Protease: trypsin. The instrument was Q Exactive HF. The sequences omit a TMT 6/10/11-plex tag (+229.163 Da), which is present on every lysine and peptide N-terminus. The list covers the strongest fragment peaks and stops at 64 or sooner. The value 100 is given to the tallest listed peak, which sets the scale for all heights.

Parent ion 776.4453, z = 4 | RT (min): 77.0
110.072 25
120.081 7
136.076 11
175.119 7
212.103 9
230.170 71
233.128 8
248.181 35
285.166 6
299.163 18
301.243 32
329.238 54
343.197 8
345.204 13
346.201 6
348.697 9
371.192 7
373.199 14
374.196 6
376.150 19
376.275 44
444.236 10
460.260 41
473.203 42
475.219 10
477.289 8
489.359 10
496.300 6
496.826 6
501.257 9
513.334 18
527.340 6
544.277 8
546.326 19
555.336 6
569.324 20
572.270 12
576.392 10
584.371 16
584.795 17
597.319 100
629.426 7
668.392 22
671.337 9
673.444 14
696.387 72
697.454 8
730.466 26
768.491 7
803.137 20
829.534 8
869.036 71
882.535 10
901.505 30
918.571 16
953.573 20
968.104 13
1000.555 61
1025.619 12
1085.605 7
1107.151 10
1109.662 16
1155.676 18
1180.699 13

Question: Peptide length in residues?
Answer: It has 24 residues.

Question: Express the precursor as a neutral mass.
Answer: By the relation M = (m/z − 1.00728) × 4, M is 3101.752 Da.

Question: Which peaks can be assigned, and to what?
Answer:
  376.28 y1 +K
  489.36 y2 +L
  576.39 y3 +S
  673.44 y4 +P
  730.47 y5 +G
  829.53 y6 +V
  869.04 y14^2
  918.57 y15^2 +V
  968.10 y16^2 +V
  1025.62 y17^2 +D
  1107.15 y18^2 +Y
  1155.68 y19^2 +P
  803.14 y20^3 +P
  460.26 b2 +TE
  597.32 b3 +H
  299.16 b3^2
  696.39 b4 +V
  348.70 b4^2
  584.80 b8^2
  569.32 a3
  668.39 a4
  376.15 int(PYD)
  473.20 int(PPYD)
  475.22 int(PYDV)
  572.27 int(PPYDV)
  671.34 int(PPYDVV)
  110.07 immonium H
  136.08 immonium Y
  230.17 intact tag

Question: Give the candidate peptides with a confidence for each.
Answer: TEHVPPYDVVPSMRPIILVGPSLK
How sure: 99%

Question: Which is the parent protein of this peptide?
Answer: Voltage-dependent L-type calcium channel subunit beta-1 (CACNB1, A0A3Q2H9X2), residues 262 to 285.

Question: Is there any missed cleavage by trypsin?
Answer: None were missed.